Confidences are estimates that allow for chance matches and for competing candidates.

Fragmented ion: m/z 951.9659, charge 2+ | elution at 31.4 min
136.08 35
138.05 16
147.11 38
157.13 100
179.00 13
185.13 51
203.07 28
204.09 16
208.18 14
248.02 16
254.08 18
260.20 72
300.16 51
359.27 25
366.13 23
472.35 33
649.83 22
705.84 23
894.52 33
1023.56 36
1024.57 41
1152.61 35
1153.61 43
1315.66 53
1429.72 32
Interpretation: AIDSSNYEENNGHLVIK (99%)
Modifications: none
Monoisotopic mass: 1901.9119 Da
Share of listed intensity explained: 78%
Bond coverage: 10 of 16
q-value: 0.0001
Measured neutral mass: 1901.917 Da
Marked peaks:
136.08 35 imm(Y)
138.05 16 unassigned
147.11 38 y1
157.13 100 a2
179.00 13 unassigned
185.13 51 b2
203.07 28 int. DS
204.09 16 unassigned
208.18 14 unassigned
248.02 16 unassigned
254.08 18 unassigned
260.20 72 y2
300.16 51 b3
359.27 25 y3
366.13 23 unassigned
472.35 33 y4
649.83 22 unassigned
705.84 23 unassigned
894.52 33 y8
1023.56 36 y9
1024.57 41 y9 isotope
1152.61 35 y10
1153.61 43 y10 isotope
1315.66 53 y11
1429.72 32 unassigned

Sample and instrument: Enzymatic digestion was performed using trypsin. Fragmentation mode: HCD.